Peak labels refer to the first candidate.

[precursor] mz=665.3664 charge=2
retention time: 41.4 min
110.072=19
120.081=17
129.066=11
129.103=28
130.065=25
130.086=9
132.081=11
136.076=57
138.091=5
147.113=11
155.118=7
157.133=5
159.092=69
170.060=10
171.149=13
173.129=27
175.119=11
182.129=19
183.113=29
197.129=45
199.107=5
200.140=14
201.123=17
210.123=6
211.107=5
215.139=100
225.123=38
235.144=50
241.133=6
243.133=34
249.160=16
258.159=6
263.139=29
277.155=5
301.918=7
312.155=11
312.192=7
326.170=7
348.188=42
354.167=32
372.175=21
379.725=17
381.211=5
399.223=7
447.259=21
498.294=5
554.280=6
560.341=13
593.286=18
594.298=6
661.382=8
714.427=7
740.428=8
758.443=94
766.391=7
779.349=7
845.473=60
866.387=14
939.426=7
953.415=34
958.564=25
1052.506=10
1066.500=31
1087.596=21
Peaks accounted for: [(215.139, "a2"), (758.443, "y8"), (845.473, "y9"), (348.188, "y4"), (225.123, "b2-18"), (243.133, "b2"), (354.167, "b3-18"), (183.113, "internal LS-18"), (129.103, "y1-18"), (173.129, "internal LS-28"), (958.564, "y10"), (447.259, "y5"), (372.175, "b3"), (1087.596, "y11"), (379.725, "y8^2+"), (201.123, "internal LS"), (560.341, "y6"), (147.113, "y1"), (130.086, "y1-17"), (740.428, "y8-18"), (661.382, "y7"), (399.223, "internal LSPT"), (312.192, "internal PTL"), (554.280, "b5-18"), (199.107, "internal PT")]
Candidate: EIELSPTLVGGSK, confident
Elemental formula: C58H100N14O21
Error: -0.4 ppm
Bonds covered: 9 of 12
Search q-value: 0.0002
Neutral mass: 1328.718 Da

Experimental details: Proteins were cut into peptides with trypsin. Fragmentation by HCD; spectra measured on Q Exactive.